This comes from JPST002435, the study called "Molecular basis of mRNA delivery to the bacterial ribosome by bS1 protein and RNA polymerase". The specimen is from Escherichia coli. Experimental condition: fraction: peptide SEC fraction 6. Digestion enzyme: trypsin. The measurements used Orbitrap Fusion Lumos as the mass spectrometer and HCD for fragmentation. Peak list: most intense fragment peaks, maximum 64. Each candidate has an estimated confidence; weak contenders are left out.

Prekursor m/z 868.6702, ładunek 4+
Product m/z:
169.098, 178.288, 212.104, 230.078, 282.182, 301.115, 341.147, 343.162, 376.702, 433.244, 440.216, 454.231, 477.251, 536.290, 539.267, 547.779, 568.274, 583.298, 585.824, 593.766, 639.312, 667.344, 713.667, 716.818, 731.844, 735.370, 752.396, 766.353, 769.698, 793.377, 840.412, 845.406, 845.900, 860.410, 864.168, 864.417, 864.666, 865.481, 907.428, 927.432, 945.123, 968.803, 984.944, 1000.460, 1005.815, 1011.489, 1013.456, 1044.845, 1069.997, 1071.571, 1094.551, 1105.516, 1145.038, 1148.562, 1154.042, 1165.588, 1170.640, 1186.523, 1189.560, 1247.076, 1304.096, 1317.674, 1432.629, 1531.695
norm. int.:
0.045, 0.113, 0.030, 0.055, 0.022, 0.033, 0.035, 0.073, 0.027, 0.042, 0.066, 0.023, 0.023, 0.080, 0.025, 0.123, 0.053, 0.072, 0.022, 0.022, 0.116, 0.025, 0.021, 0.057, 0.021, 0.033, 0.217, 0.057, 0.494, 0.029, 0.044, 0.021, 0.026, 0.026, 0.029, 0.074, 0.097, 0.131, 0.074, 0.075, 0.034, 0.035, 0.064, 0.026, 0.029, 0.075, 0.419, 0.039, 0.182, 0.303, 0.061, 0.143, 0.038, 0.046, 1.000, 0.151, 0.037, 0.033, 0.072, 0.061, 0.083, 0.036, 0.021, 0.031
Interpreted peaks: 477.251 y4 | 731.844 y12^2 | 845.900 y14^2 | 927.432 y15^2 | 984.944 y16^2 | 1013.456 y17^2 | 1069.997 y18^2 | 713.667 y18^3 | 1105.516 y19^2 | 1154.042 y20^2 | 769.698 y20^3 | 1189.560 y21^2 | 793.377 y21^3 | 1247.076 y22^2 | 1304.096 y23^2 | 907.428 y24^3 | 945.123 y25^3 | 968.803 y26^3 | 1011.489 y27^3 | 212.104 b2 | 341.147 b3 | 440.216 b4 | 568.274 b5 | 639.312 b6 | 752.396 b7 | 865.481 b8 | 1094.551 b10 | 1165.588 b11 | 1145.038 y20-H2O^2 | 735.370 b7-NH3 | 1148.562 b11-NH3 | 864.168 parent-H2O^4 | 864.417 parent-NH3^4 | 169.098 internal AP | 230.078 internal ND | 282.182 internal PAL | 301.115 internal NDA | 343.162 internal LND | 454.231 internal PEVQ | 864.666 parent-NH3^4 iso1
Proposed sequence: NPEVQALLNDAPALGDYLDEESREHFAGLC(+57.02)K
Reliability: 0.90
Alternative assignments: PNEVQALLNDAPALGDYLDEESREHFAGLC(+57.02)K 0.05
These differ by one swap of neighbours.
Mass error: +3.0 ppm
Explained intensity: 77%
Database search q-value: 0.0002
From protein: Histidine--tRNA ligase (hisS, P60908)
Observed mass: 3470.652 Da
Stretches of unproven order: N1-P2, L18-D19, E20-A27, G28-K31